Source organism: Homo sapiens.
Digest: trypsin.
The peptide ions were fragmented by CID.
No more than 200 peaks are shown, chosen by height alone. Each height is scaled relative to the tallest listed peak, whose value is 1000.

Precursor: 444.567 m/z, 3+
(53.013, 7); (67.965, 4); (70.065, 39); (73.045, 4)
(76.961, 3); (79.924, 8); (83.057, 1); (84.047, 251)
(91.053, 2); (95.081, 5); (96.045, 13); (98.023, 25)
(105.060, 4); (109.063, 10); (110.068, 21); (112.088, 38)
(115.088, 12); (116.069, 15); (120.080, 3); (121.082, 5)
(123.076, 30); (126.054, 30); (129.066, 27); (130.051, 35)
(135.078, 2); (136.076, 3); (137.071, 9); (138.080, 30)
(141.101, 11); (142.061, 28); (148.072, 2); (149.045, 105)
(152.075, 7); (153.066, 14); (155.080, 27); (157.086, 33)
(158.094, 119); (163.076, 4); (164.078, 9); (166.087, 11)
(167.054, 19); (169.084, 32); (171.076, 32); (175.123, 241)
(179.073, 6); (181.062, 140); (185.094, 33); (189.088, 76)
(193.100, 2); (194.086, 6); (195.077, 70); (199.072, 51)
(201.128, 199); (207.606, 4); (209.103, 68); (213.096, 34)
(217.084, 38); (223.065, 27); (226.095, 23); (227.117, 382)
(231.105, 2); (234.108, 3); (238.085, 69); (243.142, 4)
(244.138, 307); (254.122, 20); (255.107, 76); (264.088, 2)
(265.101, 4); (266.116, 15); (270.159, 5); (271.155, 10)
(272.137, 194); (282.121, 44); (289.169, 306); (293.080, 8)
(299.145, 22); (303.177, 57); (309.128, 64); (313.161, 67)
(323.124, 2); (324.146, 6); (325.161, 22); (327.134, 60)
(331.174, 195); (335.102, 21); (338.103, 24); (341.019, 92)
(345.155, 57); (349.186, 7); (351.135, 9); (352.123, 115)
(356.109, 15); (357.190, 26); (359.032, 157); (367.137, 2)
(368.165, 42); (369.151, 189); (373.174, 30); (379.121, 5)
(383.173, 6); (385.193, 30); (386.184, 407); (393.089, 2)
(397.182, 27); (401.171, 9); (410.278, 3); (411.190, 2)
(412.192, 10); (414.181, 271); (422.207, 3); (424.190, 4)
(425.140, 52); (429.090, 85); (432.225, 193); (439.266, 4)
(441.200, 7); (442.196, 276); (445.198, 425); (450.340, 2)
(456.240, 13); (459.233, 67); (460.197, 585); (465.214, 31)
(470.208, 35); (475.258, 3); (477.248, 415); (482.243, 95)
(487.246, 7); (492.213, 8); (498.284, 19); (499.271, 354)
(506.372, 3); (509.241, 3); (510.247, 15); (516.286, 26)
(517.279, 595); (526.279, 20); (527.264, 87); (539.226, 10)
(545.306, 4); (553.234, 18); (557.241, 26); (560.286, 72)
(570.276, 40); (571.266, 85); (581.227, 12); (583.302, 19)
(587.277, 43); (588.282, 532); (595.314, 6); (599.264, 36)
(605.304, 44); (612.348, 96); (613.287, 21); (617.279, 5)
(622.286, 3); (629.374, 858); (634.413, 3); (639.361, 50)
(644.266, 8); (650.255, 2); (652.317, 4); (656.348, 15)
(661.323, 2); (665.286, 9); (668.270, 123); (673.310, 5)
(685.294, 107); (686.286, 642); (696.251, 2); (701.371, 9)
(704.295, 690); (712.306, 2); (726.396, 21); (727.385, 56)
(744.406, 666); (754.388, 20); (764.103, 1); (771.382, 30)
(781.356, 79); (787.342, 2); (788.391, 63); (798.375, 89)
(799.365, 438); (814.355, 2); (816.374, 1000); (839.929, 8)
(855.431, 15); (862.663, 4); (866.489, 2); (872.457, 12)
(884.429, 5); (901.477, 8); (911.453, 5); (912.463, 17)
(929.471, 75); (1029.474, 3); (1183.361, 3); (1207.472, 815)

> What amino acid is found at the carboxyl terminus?
Arginine (R).

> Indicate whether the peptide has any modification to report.
No, none.

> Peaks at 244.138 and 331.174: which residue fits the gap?
That is a gap of 87.036, so it matches serine (S) (residue mass 87.032).

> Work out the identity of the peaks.
y(4) 516.286 | y(5) +L 629.374 | y(6) +D 744.406 | y(7) +Q 872.457 | b(2) +SR 244.138 | b(3) +S 331.174 | b(3)²⁺ 166.087 | b(5) +EQ 588.282 | b(7) +DL 816.374 | b(8) +L 929.471 | y(1)-NH3 158.094 | y(2)-NH3 272.137 | y(3)-H2O 385.193 | y(3)-NH3 386.184 | y(4)-NH3 499.271 | y(5)-NH3 612.348 | y(6)-H2O 726.396 | y(6)-NH3 727.385 | y(7)-NH3 855.431 | b(2)-NH3 227.117 | b(3)-H2O 313.161 | b(3)-H2O²⁺ 157.086 | b(6)-H2O 685.294 | b(6)-NH3 686.286 | b(7)-H2O 798.375 | b(7)-NH3 799.365 | b(8)-H2O 911.453 | b(8)-H2O²⁺ 456.240 | b(10)-H2O²⁺ 570.276 | a(3) 303.177 | a(7) 788.391 | a(8) 901.477 | internal SE-CO 189.088 | internal SE-H2O 199.072 | internal SE 217.084 | imm R-NH3 112.088

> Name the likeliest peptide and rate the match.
{"SRSEQDLLNNR": "98%"}